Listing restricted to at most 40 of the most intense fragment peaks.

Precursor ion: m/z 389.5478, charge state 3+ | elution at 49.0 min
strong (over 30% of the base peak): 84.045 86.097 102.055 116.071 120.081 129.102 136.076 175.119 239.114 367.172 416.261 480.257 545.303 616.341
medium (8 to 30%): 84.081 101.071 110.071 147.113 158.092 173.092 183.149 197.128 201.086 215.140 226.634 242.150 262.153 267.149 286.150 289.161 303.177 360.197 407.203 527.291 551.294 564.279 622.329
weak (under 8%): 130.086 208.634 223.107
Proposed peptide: THQLAAELQR
ID confidence: high
Alternatives: none found
Modifications: none
Chemical formula: C49H83N17O16
Mass error: +1.0 ppm
Explained intensity: 66%
Backbone bonds with an ion: 8 of 9
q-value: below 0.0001
Protein: Uncharacterized protein (NEMVEDRAFT_v1g245328, A7SHL9)
Taxon: Nematostella vectensis
Precursor neutral mass: 1165.622 Da
Residues the ladder does not order: T1-H2
Fragment annotation: 175.119 (y1) | 303.177 (y2) | 416.261 (y3) | 208.634 (y3^2) | 545.303 (y4) | 616.341 (y5) | 239.114 (b2) | 367.172 (b3) | 480.257 (b4) | 551.294 (b5) | 622.329 (b6) | 158.092 (y1-NH3) | 286.150 (y2-NH3) | 527.291 (y4-H2O) | 173.092 (int. AE-CO) | 201.086 (int. AE) | 242.150 (int. QL) | 84.045 (imm E-H2O) | 86.097 (imm L/I) | 101.071 (imm Q) | 102.055 (imm E) | 110.071 (imm H)

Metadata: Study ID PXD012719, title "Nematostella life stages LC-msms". The sample was taken from Nematostella vectensis. Digest: trypsin. MS/MS on Q Exactive, fragmentation by HCD.